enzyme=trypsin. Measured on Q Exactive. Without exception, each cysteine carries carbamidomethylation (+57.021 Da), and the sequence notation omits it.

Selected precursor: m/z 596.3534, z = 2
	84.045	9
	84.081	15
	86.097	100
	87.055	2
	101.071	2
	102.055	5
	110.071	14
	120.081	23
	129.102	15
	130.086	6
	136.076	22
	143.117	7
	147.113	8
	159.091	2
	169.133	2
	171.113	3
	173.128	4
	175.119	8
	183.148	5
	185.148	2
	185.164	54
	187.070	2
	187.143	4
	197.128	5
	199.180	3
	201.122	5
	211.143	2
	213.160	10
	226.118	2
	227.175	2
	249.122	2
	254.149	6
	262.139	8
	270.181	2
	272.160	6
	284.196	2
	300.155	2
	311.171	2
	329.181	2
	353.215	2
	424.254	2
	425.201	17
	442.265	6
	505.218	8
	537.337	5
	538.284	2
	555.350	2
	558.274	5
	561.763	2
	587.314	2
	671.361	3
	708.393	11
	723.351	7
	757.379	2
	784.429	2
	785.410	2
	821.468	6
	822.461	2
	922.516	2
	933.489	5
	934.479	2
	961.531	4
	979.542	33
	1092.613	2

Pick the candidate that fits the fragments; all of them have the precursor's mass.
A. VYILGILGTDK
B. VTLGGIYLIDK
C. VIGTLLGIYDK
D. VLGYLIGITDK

C
How many b and y ions does each candidate match? 3 for A, 5 for B, 11 for C and 7 for D.

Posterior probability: 99%
Identified fragments: imm L/I 86.097, a2+ 185.164, y9+ 979.542, imm Y 136.076, y3+ 425.201, y1-H2O+ 129.102, imm K-NH3 84.081, y6+ 708.393, b2+ 213.160, y1+ 147.113, y2+ 262.139, int. IG-CO 143.117, int. IGT 272.160, int. IGT-H2O 254.149, y7+ 821.468, y1-NH3+ 130.086, y9-H2O+ 961.531, int. IG 171.113, int. LL-CO 199.180, y8+ 922.516, y10+ 1092.613, y4+ 538.284, int. LLG 284.196, int. LL 227.175, b4-H2O+ 353.215, b3+ 270.181